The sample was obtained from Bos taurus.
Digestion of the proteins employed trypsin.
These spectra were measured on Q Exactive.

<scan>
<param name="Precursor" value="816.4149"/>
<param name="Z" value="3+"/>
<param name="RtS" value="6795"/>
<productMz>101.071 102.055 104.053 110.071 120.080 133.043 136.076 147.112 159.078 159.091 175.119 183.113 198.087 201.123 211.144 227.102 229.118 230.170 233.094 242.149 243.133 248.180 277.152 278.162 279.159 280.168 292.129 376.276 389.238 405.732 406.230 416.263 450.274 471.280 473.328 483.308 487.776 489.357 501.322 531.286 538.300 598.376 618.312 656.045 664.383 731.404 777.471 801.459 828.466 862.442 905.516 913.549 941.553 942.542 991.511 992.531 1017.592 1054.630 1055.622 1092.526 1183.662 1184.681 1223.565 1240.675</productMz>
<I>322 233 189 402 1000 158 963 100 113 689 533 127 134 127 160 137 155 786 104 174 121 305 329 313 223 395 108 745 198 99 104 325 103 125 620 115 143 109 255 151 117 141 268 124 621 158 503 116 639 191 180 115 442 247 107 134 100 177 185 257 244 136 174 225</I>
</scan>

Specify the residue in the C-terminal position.
R (arginine).

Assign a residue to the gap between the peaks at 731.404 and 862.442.
A residue mass of 131.040, that of methionine (M), matches the observed gap of 131.038.

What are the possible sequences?
[TMT6plex]-ALSYLQSTMMTEMLSDLQR
Chance of being right: 0.99
Close rivals: none

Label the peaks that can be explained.
imm. Q 101.071 | imm. E 102.055 | imm. M 104.053 | imm. Y 136.076 | y1 175.119 | intact tag 230.170 | y3 416.263 | a3 473.328 | b3-H2O 483.308 | b3 501.322 | y4 531.286 | y5 618.312 | b4 664.383 | y6 731.404 | b5 777.471 | y7 862.442 | b6 905.516 | y9 1092.526 | y10 1223.565

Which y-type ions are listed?
y1, y3, y4, y5, y6, y7, y9 and y10.

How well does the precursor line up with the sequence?
The calculated value is m/z 816.4109, and the resulting error is +4.9 ppm.

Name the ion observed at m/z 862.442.
The identity of the m/z 862.442 peak is y7: the last 7 residues (MLSDLQR), charge 1+.